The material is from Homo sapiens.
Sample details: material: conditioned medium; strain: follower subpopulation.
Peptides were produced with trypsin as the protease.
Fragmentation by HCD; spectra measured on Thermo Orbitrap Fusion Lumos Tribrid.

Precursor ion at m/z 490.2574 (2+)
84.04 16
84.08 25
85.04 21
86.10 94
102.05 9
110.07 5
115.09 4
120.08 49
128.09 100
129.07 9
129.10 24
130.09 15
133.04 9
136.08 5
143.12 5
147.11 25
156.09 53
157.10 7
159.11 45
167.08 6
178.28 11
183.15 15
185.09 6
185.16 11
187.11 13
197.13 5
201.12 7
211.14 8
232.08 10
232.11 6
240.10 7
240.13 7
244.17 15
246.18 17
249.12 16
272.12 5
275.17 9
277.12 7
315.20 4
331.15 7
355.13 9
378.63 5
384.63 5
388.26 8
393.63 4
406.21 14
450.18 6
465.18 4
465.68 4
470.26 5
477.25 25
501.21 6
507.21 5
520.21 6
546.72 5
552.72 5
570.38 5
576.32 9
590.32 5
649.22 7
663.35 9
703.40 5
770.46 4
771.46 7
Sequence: FEISDIGAK (fair)
Observed mass: 978.500 Da
Assignments:
L/I immonium 86.10
F immonium 120.08
K-NH3 immonium 84.08
y1 147.11
y1-H2O 129.10
E-H2O immonium 84.04
a2 249.12
y1-NH3 130.09
E immonium 102.05
y3 275.17
y4 388.26
b2 277.12
y2-NH3 201.12
y7 703.40
y6 590.32